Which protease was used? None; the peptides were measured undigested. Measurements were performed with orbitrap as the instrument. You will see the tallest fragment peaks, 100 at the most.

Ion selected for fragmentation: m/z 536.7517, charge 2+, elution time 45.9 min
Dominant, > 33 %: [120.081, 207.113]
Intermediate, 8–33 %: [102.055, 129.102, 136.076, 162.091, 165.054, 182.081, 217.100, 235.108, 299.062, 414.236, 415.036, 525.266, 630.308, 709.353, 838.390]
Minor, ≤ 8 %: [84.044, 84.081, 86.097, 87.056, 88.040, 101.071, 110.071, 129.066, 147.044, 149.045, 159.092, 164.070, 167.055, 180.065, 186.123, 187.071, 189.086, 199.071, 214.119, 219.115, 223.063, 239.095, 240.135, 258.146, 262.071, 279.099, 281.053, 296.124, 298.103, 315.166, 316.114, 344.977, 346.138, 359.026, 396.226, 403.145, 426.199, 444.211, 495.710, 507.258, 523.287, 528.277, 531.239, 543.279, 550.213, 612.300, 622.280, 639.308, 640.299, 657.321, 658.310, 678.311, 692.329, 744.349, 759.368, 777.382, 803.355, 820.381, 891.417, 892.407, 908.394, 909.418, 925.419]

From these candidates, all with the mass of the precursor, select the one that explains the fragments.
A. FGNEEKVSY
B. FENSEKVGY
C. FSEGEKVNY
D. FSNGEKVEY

Candidate C: FSEGEKVNY. b and y ions matched to peaks: 3 for A, 3 for B, 11 for C and 5 for D.

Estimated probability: 99%
Peak identities: 84.044 (immonium E-H2O), 84.081 (immonium K-NH3), 87.056 (immonium N), 102.055 (immonium E), 120.081 (immonium F), 136.076 (immonium Y), 164.070 (y1-H2O), 182.081 (y1), 186.123 (int VN-CO), 187.071 (int EG), 207.113 (a2), 214.119 (int VN), 217.100 (b2-H2O), 235.108 (b2), 240.135 (int EK-H2O), 258.146 (int EK), 279.099 (y2-NH3), 296.124 (y2), 298.103 (int EGE-H2O), 315.166 (int GEK), 316.114 (int EGE), 346.138 (b3-H2O), 403.145 (int SEGE), 414.236 (int GEKV), 444.211 (int EGEK), 523.287 (y4), 550.213 (b5), 678.311 (b6), 692.329 (y6-NH3), 709.353 (y6), 759.368 (b7-H2O), 777.382 (b7), 820.381 (y7-H2O), 838.390 (y7), 891.417 (b8), 908.394 (y8-NH3), 925.419 (y8)